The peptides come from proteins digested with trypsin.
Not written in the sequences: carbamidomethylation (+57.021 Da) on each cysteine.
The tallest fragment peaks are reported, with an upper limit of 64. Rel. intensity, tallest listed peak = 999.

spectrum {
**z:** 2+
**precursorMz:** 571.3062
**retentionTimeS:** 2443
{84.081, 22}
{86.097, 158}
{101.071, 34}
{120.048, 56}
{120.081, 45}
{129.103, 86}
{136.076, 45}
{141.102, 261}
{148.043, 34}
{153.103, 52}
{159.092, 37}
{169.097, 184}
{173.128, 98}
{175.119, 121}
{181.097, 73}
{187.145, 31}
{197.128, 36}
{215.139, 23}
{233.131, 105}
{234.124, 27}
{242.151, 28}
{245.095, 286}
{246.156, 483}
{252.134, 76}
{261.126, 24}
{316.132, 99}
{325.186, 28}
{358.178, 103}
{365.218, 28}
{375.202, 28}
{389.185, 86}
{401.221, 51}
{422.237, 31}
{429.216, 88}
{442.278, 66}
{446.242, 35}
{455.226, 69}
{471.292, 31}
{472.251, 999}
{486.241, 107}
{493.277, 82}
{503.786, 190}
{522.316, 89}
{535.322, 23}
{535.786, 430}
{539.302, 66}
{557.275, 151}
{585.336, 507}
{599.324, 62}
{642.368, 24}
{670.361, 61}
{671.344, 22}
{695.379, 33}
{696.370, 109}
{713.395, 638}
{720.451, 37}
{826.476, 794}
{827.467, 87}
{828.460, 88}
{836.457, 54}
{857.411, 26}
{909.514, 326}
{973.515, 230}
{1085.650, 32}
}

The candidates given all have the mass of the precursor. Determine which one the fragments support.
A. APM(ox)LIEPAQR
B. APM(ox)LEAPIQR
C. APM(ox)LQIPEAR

APM(ox)LQIPEAR, option C. b and y ions matched in the spectrum: 9 for A, 8 for B and 14 for C.

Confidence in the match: 99%
Annotation: 175.119 y(1), 246.156 y(2), 375.202 y(3), 472.251 y(4), 585.336 y(5), 713.395 y(6), 826.476 y(7), 973.515 y(8), 535.786 y(9)^2+, 169.097 b(2), 316.132 b(3), 429.216 b(4), 557.275 b(5), 670.361 b(6), 455.226 y(4)-NH3, 695.379 y(6)-H2O, 696.370 y(6)-NH3, 909.514 y(8)-CH4SO, 503.786 y(9)-CH4SO^2+, 252.134 b(3)-CH4SO, 365.218 b(4)-CH4SO, 493.277 b(5)-CH4SO, 141.102 a(2), 401.221 a(4), 642.368 a(6), 539.302 precursor-CH4SO^2+, 233.131 int(M(ox)L-CO), 242.151 int(LQ), 245.095 int(PM(ox)), 261.126 int(M(ox)L), 358.178 int(PM(ox)L), 389.185 int(M(ox)LQ), 486.241 int(PM(ox)LQ), 599.324 int(PM(ox)LQI), 86.097 imm. L/I, 101.071 imm. Q